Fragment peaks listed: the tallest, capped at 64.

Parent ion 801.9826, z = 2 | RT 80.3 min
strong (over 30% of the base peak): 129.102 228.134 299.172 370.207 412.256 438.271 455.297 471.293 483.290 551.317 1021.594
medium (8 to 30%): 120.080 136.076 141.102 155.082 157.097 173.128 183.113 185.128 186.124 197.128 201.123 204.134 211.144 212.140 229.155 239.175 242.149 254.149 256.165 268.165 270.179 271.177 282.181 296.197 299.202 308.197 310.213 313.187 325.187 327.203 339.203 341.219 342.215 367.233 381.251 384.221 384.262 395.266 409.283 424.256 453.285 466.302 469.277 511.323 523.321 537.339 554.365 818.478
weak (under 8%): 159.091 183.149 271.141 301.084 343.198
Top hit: AGVLAAVPPLSGVPGIGK
Probability correct: 0.90
Mass error: +0.1 ppm | Cleavages seen: 6 of 17 | Source protein: Outer membrane protein transport protein (OB935_09810, A0ABT7PYK3) | Protein positions: 187-204 | Residues whose order the peaks leave open: A1-V3, V7-V13, P14-I16, G17-K18
Peak assignments:
m/z 129.102: y1-H2O
m/z 186.124: y2-H2O
m/z 204.134: y2
m/z 228.134: b3
m/z 242.149: internal AAV
m/z 254.149: internal GVP
m/z 256.165: internal LAA
m/z 268.165: internal AVP
m/z 270.179: internal GVL
m/z 308.197: internal PPL
m/z 325.187: internal PGIG
m/z 339.203: internal AAVP
m/z 341.219: b4
m/z 367.233: internal VPGI
m/z 384.262: a5
m/z 412.256: b5
m/z 455.297: a6
m/z 471.293: y5
m/z 483.290: b6
m/z 551.317: internal PPLSGV

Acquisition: Species listed for the study: Aeromonas bestiarum and Aeromonas rivuli. Sample details: strain: DSM 13956; material: culture supernatant (secretome); medium: M9 minimal medium with amorphous chitin 0.5 g/L. The proteins had been digested by trypsin. Fragmentation was carried out by HCD, with Q Exactive HF as the instrument.